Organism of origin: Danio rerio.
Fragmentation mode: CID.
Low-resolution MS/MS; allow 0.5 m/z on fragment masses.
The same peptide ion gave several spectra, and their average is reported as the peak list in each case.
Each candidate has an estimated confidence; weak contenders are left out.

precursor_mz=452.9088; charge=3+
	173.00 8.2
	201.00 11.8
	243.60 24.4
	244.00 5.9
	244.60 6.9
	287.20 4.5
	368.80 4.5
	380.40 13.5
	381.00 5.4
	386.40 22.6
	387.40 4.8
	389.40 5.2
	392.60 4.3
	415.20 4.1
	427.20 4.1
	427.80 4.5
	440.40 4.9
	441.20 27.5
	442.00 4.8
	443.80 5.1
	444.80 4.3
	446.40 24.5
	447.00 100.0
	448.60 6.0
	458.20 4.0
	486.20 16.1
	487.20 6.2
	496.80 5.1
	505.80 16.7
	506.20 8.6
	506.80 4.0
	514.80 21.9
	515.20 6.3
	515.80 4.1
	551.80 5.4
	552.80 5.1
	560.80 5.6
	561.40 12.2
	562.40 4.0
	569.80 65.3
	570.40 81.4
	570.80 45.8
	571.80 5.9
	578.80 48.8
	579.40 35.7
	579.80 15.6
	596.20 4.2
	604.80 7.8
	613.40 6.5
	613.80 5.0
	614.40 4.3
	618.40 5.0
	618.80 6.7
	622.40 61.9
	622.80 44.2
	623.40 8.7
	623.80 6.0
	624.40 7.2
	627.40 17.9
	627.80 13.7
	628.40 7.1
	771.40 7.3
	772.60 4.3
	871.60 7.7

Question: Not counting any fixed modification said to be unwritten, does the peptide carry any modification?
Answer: No modifications to list.

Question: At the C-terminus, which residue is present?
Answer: Residue: lysine (K).

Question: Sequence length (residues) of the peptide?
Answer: It has 13 residues.

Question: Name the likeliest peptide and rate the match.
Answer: LSQEKPTSPGGQK (confident, 99%)

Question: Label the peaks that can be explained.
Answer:
ion	m/z
a2	173.00
b2	201.00
y5^2	243.60
y6^2	287.20
y8^2 or y11^3	386.40
b4-17 or y9-18^2	441.20
parent-18^3	447.00
b4	458.20
y5	486.20
y5+i	487.20
y10-18^2	505.80
y10^2	514.80
y11-18^2	569.80
y11^2	578.80
y12^2	622.40
y8	771.40
y8+i	772.60
b8	871.60